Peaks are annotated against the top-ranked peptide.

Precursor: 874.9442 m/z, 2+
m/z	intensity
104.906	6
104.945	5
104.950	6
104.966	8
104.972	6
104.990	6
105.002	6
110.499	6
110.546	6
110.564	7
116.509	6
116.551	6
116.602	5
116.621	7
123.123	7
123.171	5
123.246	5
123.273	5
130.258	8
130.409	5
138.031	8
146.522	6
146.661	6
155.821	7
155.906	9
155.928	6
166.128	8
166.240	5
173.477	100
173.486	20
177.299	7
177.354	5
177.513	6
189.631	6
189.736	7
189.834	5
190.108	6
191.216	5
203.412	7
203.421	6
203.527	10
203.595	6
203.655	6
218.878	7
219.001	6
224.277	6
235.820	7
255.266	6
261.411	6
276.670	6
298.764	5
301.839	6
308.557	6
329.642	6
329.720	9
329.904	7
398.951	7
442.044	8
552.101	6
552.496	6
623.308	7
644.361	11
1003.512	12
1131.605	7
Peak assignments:
y5	644.361
y8	1003.512
y9	1131.605
Shortlist: {"DFQNIKPFDPMQIR": "about even, 60%", "none of these": "about even, 40%"}
Measured neutral mass: 1747.874 Da

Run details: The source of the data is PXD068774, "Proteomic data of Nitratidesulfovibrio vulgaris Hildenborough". Origin (species): Nitratidesulfovibrio vulgaris str. Hildenborough. The study examines how the sulfonamide antibiotic sulfamethoxazole (SMX) affects the physiology and proteome of the sulfate-reducing bacterium Nitratidesulfovibrio vulgaris Hildenborough, which transforms SMX anaerobically. Triplicate cultures grown on hydrogen plus acetate with sulfate, with or without 100 µM SMX, and SMX cultures grown with lactate and sulfate were harvested in stationary phase for label-free shotgun proteomics. The sample: strain: Hildenborough DSM 644; material: whole cell pellet; treatment: no sulfamethoxazole; dose: 0 µM; medium: hydrogen, acetate, sulfate; time: day 31, late stationary phase; extract: tryptic digest of crude extract. The proteins underwent trypsin digestion. Spectra from Orbitrap Fusion, fragmentation method HCD.